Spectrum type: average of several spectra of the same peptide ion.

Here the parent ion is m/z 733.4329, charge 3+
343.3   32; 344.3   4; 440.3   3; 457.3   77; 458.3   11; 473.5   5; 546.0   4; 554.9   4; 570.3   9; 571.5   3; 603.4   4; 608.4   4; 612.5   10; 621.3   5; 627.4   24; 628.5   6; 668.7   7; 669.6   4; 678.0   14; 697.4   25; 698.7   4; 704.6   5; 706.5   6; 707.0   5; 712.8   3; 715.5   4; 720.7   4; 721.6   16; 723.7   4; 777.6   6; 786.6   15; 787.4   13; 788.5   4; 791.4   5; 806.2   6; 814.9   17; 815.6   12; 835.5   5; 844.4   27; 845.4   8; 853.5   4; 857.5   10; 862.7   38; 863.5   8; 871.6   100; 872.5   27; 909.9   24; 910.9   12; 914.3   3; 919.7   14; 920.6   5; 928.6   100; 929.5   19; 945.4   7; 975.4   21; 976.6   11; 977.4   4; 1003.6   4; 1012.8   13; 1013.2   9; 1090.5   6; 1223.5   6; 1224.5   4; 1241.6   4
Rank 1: GKGHLLLAAIPGLLEKM(ox)PPAR - very strong
Bonds covered: 8 of 20; Stretches of unproven order: G1-H4, L6-L13, K16-M17, P19-A20
Fragment ions: 343.3 (y3); 440.3 (y4); 715.5 (y6); 844.4 (y7); 853.5 (y16 2+); 909.9 (y17 2+); 621.3 (b13 2+); 678.0 (b14 2+); 928.6 (b18 2+); 1012.8 (b20 2+); 570.3 (y5-NH3); 697.4 (y6-H2O); 919.7 (b18-H2O 2+); 845.4 (y7 iso1)

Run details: The biological material was derived from Rattus norvegicus. For these spectra the fragmentation method was CID. The fragment scans are low resolution (about ±0.5 m/z).